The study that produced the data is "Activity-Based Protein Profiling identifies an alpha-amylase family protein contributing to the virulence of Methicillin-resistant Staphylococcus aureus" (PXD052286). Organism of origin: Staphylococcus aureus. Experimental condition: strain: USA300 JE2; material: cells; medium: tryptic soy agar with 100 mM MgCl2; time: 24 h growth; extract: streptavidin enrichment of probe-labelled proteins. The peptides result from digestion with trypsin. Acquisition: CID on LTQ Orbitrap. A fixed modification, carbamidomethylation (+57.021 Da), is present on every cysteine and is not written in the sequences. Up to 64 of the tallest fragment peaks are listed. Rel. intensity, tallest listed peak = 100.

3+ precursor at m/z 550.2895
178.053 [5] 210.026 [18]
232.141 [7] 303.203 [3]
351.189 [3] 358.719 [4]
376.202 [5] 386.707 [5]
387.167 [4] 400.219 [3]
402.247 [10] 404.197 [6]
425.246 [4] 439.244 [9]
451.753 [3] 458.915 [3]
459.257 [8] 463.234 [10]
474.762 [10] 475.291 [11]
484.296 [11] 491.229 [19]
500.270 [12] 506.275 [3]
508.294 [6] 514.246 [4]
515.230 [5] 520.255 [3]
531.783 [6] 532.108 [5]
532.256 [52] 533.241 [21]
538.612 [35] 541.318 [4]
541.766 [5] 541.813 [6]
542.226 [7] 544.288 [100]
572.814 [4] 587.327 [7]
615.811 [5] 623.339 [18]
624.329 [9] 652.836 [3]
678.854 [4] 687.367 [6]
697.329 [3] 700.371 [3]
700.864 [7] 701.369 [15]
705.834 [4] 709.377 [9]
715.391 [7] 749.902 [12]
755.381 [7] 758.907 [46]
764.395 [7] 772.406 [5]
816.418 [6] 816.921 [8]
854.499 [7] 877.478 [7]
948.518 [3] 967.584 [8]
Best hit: QFQTELADIDNVKK - fairly confident
Mods: none
Formula: C72H117N19O25
Monoisotopic mass: 1647.8468 Da
Error: -0.1 ppm
Backbone bonds with an ion: 6 of 13
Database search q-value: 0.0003
Source protein: Protein translocase subunit SecA 1 (secA1, Q99VM2)
Precursor neutral mass: 1647.847 Da
Order not shown by the fragments: Q1-F2, A7-D8, I9-K14
Peak labels: y6++ = 358.72, y8++ = 451.75, y9++ = 508.29, y10++ = 572.81, y11++ = 623.34, y12++ = 687.37, b3 = 404.20, y12-NH3++ = 678.85, b3-NH3 = 387.17, a3 = 376.20, precursor-H2O+++ = 544.29